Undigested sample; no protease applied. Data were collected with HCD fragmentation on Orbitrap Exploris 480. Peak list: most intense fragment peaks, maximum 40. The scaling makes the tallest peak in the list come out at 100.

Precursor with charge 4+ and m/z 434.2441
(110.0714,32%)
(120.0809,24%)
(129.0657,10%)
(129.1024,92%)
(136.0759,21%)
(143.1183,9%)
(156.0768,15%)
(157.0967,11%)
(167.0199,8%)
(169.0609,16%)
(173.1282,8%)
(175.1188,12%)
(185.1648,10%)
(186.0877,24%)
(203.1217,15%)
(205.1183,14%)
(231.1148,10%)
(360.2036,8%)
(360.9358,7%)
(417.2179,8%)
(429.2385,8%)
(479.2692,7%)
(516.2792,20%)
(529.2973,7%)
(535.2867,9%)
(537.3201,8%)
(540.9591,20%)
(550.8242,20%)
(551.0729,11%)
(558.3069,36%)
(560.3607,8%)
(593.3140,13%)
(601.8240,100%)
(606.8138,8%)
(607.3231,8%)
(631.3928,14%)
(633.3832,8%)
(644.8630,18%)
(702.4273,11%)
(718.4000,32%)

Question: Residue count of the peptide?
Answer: 15 residues.

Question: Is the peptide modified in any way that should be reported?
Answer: None.

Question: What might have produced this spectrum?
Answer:
  LGQFSEKELAAEKKR, near certain

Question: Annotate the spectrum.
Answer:
175.1188: y1
560.3607: y4
631.3928: y5
702.4273: y6
644.8630: y11^2+
718.4000: y12^2+
479.2692: y12^3+
540.9591: y14^3+
143.1183: a2
120.0809: immonium F

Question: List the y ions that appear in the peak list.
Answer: y1, y4, y5, y6, y11, y12 and y14.

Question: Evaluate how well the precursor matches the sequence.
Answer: The m/z calculates to 434.2441, so the error is +0.1 ppm.

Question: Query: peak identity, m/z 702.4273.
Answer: Peak m/z 702.4273 -> y6: the last 6 residues (AAEKKR), charge 1+.

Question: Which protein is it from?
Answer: Biliverdin reductase A (BLVRA, P53004, Homo sapiens), residues 263 to 277.